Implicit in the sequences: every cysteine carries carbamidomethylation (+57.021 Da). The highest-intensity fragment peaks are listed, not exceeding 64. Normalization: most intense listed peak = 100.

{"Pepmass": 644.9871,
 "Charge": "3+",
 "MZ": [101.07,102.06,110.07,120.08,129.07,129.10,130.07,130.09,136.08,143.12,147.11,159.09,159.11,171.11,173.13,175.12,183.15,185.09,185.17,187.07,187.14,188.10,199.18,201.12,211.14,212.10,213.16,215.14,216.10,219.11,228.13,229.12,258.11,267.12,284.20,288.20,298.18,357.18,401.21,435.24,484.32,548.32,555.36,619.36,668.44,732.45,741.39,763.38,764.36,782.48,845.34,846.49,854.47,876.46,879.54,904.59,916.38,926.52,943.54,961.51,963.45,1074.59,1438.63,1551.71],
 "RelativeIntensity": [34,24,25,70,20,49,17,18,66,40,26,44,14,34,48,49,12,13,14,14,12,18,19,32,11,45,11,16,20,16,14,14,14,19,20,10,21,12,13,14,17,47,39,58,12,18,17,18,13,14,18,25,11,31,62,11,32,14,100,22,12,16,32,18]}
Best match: VAGEFDNEQPNLALM[Oxidation]IR (very strong)
Mods: oxidation on M15
Calculated monoisotopic mass: 1931.9411 Da
Precursor error: -0.8 ppm
Share of listed intensity explained: 44%
Bond coverage: 11 of 16
From protein: Calpain, putative (Tb08.28A12.350, Q57WJ7)
Position in protein: 545-561
Species: Trypanosoma brucei
Residues whose order the peaks leave open: V1-A2, F5-Q9
What each peak is:
ion	m/z
y1	175.12
y2	288.20
y3	435.24
y4	548.32
y5	619.36
y6	732.45
y7	846.49
y8	943.54
b2	171.11
b3	228.13
b4	357.18
y4-CH4SO	484.32
y5-CH4SO	555.36
y6-CH4SO	668.44
y7-CH4SO	782.48
y8-CH4SO	879.54
y8-NH3	926.52
a2	143.12
AGE internal	258.11
immonium Q	101.07
immonium E	102.06
immonium F	120.08

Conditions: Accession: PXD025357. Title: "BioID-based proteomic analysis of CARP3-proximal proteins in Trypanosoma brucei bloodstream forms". Sample source (organism): Trypanosoma brucei. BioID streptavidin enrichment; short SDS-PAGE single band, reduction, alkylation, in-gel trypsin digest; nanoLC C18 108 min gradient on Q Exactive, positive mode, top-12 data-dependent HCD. Conditions of this sample: material: cells; time: bloodstream form. The peptides come from proteins digested with trypsin. Analysis was carried out on Q Exactive. Fragment m/z values are singly charged equivalents where a charge could be assigned, and as recorded otherwise.